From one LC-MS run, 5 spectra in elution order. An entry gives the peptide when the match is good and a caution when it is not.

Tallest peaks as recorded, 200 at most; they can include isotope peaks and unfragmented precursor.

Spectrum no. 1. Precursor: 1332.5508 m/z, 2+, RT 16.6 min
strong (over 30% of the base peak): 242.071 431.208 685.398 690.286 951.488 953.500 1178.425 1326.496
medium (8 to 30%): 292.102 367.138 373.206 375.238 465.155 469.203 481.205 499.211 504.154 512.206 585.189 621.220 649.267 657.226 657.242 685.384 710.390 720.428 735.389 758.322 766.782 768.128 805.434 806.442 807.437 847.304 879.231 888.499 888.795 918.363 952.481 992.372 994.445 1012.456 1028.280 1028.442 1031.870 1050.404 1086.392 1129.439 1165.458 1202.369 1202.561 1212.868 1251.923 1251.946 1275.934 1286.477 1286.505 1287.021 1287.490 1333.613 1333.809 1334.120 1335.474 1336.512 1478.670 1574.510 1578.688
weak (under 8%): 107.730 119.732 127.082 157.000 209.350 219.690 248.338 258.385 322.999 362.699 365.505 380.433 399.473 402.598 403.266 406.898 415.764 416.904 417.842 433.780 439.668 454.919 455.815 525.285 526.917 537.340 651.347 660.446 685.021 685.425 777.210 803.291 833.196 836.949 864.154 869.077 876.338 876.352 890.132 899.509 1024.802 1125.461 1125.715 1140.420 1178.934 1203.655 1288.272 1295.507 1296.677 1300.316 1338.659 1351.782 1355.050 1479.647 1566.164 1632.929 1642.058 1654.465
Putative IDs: not identified
Precursor neutral mass: 2663.087 Da

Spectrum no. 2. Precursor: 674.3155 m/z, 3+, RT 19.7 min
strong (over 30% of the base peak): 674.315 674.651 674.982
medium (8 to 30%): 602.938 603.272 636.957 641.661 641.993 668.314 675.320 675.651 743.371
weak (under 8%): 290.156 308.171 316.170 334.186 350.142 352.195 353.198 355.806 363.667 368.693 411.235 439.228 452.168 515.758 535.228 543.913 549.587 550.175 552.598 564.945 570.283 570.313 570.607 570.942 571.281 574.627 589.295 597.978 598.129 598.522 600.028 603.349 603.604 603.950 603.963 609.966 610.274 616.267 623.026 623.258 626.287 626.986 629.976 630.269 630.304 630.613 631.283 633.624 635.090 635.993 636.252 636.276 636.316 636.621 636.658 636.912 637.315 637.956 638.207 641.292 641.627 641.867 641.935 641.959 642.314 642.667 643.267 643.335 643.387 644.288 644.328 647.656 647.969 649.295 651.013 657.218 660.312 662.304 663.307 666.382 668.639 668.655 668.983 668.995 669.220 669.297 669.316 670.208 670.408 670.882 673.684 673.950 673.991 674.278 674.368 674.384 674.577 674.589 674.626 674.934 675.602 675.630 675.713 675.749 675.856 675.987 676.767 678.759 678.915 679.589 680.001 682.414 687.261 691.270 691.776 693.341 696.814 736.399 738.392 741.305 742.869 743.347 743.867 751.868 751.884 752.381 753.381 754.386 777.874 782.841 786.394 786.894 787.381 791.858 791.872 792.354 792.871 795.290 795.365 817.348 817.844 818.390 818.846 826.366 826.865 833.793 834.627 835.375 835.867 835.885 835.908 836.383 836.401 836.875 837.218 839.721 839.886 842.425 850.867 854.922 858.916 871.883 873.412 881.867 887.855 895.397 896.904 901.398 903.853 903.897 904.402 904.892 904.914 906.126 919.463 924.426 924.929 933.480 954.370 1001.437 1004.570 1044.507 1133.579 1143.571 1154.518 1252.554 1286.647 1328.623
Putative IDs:
1. ITHSPTVSQVTERS(ph)QDR 65%
2. ITHSPTVSQVT(ph)ERSQDR 10%
3. ITHSPTVS(ph)QVTERSQDR 10%
The site of the modification is ambiguous.
Precursor neutral mass: 2019.925 Da
Assigned peaks for the first candidate:
- 741.305: y5
- 791.858: y13^2
- 835.375: y14^2
- 903.897: y15^2
- 602.938: y15^3
- 636.621: y16^3
- 352.195: b3
- 439.228: b4
- 736.399: b7
- 873.412: y7-H3PO4
- 1286.647: y11-H3PO4
- 742.869: y13-H3PO4^2
- 786.394: y14-H3PO4^2
- 826.366: y14-H2O^2
- 826.865: y14-NH3^2
- 854.922: y15-H3PO4^2
- 895.397: y15-NH3^2
- 334.186: b3-H2O
- 933.480: b9-H2O
- 1133.579: b11-H2O
- 753.381: b14-H3PO4^2
- 411.235: a4
- 641.661: parent-H3PO4^3
- 668.314: parent-H2O^3
- 668.639: parent-NH3^3
- 674.315: parent^3
- 603.272: y15^3 13C
- 603.604: y15^3 13C2
- 636.957: y16^3 13C
- 786.894: y14-H3PO4^2 13C
- 792.354: y13^2 13C
- 904.402: y15^2 13C

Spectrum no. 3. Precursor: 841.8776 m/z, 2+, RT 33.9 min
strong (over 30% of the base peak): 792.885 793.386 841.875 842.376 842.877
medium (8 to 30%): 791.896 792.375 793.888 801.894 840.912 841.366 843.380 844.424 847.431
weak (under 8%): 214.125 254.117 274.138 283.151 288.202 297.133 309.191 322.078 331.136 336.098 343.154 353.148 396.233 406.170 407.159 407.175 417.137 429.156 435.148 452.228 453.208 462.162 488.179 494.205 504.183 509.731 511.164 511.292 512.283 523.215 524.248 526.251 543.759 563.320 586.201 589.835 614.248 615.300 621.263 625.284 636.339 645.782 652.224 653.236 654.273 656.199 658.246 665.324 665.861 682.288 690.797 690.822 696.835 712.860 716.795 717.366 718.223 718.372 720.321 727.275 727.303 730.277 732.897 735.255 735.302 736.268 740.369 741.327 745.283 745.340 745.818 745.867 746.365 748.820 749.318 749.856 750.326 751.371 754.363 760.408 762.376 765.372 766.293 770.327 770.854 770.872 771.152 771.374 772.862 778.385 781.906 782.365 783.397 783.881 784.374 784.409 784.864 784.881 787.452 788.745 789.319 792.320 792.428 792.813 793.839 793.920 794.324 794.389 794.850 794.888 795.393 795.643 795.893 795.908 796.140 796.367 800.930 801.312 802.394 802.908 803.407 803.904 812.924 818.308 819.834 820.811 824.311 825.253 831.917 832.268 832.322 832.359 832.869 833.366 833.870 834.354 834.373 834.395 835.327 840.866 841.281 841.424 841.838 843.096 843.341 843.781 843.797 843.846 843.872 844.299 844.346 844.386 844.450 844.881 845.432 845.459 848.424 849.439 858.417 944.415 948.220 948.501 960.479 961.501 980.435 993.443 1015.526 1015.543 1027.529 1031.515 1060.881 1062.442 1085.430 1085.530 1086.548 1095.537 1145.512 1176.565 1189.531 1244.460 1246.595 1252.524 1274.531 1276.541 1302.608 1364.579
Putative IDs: none found
Precursor neutral mass: 1681.741 Da

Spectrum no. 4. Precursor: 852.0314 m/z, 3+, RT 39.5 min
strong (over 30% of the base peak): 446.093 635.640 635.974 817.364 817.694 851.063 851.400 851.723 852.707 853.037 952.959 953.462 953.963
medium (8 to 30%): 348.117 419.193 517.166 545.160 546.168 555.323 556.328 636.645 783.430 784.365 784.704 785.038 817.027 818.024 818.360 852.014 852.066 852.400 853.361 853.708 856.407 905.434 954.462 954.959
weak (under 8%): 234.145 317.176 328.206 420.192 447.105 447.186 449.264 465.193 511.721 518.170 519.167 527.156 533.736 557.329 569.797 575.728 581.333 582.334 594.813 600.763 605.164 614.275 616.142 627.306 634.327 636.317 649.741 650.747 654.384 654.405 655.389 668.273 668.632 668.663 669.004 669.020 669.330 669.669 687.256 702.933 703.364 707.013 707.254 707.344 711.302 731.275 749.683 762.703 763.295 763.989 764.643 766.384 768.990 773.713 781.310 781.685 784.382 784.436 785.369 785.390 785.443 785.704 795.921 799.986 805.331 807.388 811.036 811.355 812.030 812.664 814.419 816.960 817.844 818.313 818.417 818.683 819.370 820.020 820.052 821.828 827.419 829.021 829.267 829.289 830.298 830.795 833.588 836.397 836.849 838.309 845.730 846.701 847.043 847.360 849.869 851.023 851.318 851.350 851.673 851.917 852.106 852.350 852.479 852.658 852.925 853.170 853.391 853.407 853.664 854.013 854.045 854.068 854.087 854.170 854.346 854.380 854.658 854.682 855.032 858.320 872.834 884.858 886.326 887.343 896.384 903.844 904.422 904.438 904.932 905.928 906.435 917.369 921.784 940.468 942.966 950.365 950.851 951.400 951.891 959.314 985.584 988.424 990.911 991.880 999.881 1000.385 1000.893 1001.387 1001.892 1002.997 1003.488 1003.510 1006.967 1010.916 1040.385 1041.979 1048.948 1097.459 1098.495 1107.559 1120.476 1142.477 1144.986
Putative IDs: unassigned
Precursor neutral mass: 2553.072 Da

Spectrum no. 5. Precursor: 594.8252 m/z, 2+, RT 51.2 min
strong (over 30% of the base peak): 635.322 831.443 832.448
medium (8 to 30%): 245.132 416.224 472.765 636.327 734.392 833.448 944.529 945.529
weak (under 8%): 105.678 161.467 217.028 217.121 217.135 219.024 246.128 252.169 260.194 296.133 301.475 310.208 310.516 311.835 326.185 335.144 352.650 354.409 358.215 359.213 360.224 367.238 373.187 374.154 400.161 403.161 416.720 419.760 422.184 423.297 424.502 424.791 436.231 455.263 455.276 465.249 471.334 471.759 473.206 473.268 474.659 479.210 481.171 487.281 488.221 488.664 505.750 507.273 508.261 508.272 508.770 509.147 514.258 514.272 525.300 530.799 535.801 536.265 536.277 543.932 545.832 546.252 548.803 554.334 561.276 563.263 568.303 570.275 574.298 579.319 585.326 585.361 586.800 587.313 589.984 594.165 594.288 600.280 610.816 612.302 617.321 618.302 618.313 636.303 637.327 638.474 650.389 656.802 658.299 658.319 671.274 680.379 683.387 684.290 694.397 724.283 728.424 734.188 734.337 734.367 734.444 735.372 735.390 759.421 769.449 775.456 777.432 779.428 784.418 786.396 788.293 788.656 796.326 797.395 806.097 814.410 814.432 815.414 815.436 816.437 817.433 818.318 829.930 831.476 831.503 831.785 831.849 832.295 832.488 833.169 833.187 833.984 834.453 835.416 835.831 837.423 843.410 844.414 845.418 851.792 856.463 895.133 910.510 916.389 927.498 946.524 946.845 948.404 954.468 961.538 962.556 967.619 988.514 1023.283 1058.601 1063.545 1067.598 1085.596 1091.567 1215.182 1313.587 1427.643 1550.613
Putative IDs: no peptide assigned
Precursor neutral mass: 1187.636 Da

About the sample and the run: This sample is of Homo sapiens origin. Proteins were subjected to digestion with trypsin. Note that the instrument was autoflex.